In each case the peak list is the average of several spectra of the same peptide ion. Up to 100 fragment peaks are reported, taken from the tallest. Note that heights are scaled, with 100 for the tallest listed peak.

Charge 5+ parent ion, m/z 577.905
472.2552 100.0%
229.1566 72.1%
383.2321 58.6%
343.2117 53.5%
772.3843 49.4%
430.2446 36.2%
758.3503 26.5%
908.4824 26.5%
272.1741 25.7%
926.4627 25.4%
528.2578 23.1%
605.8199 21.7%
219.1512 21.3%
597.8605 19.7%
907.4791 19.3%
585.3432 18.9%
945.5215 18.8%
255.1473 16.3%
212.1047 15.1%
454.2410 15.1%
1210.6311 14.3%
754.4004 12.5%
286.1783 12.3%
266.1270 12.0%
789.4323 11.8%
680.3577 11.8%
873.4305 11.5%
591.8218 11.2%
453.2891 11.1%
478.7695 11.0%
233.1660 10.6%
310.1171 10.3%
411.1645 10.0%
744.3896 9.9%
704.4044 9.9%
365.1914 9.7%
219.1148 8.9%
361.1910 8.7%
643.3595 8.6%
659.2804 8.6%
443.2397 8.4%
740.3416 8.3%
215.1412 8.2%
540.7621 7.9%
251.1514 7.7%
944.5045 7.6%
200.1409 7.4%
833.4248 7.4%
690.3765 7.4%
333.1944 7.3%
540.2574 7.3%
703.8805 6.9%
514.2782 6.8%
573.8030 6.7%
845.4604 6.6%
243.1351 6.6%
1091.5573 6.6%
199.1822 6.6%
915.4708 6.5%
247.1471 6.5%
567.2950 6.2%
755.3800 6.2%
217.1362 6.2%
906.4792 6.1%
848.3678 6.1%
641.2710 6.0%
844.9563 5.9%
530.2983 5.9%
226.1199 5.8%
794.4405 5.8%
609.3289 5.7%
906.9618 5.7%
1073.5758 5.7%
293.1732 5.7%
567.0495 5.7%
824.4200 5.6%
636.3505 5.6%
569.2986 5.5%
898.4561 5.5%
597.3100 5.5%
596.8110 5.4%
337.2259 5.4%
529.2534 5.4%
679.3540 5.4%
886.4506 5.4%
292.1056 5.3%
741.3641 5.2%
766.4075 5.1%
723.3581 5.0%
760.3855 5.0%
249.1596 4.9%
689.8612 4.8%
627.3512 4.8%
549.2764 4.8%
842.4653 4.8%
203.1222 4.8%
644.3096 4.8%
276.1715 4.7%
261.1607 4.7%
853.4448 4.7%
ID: GDHTTFVKPNIPATGEFKGVGFLEAPR
Probability: 0.99
Molecular formula: C132H201N35O38 | Calculated monoisotopic mass: 2884.4872 Da | Matched intensity: 50% | Organism: Escherichia coli | Stretches of unproven order: G1-H3, T5-F6, P9-N10, P12-A13, G15-E16, G19-V20, G21-F22, P26-R27
Fragment assignments:
y2 272.1741
y3 343.2117
y4 472.2552
y5 585.3432
y5 2+ 293.1732
y7 789.4323
y9 945.5215
y13 2+ 703.8805
y14 2+ 754.4004
b3 310.1171
b4 411.1645
b6 659.2804
b7 758.3503
b8 886.4506
b10 2+ 549.2764
b11 1210.6311
b11 2+ 605.8199
b13 2+ 689.8612
b16 2+ 833.4248
b17 2+ 906.9618
y2-NH3 255.1473
y4-H2O 454.2410
b3-H2O 292.1056
b6-H2O 641.2710
b7-H2O 740.3416
b10-NH3 2+ 540.7621
b11-H2O 2+ 596.8110
b11-NH3 2+ 597.3100
b15-NH3 2+ 760.3855
b16-H2O 2+ 824.4200
int PN 212.1047
int LE-CO 215.1412
int FV-CO 219.1512
int FL-CO 233.1660
int LE 243.1351
int FV 247.1471
int FL 261.1607
int FK 276.1715
int FKG 333.1944
int GVGF 361.1910
int IPAT 383.2321
int KPNI 453.2891

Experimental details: Sample origin: Escherichia coli. The experiment used HCD for fragmentation.